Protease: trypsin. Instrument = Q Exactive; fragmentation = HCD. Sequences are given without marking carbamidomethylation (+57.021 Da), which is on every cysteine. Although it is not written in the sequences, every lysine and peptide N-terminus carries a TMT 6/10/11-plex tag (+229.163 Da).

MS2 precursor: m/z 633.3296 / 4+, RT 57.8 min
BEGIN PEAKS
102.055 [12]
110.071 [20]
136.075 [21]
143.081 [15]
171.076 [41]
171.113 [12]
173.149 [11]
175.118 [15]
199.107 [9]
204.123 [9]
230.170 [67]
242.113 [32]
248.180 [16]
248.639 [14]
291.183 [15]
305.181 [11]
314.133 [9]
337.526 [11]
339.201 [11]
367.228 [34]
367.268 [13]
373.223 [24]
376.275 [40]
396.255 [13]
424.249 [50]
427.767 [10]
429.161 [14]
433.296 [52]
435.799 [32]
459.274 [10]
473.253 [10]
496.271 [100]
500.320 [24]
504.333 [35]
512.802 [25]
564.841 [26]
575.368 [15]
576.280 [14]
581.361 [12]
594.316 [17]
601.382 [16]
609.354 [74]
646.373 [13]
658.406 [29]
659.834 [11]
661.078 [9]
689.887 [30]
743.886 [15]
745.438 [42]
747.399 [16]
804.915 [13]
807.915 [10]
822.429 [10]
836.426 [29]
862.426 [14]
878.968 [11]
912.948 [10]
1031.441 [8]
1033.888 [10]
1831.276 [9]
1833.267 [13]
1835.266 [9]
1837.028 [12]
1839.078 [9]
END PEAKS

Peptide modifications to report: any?
No reportable modification.

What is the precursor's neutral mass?
2529.289 Da, from (m/z − 1.00728) × 4.

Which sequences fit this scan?
HELPTDDDSYEEHKK [very strong, 99%]

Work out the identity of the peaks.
[(376.28, "y1"), (367.27, "y2++"), (435.80, "y3++"), (500.32, "y4++"), (564.84, "y5++"), (646.37, "y6++"), (689.89, "y7++"), (747.40, "y8++"), (804.92, "y9++"), (862.43, "y10++"), (912.95, "y11++"), (367.23, "b1"), (496.27, "b2"), (248.64, "b2++"), (609.35, "b3"), (305.18, "b3++"), (581.36, "a3"), (314.13, "internal PTD"), (429.16, "internal PTDD"), (102.06, "immonium E"), (110.07, "immonium H"), (136.08, "immonium Y"), (230.17, "whole tag")]

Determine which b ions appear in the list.
b1, b2 and b3.

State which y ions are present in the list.
y1, y2, y3, y4, y5, y6, y7, y8, y9, y10 and y11.

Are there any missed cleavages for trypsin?
Yes, 1; the enzyme did not cut after K14.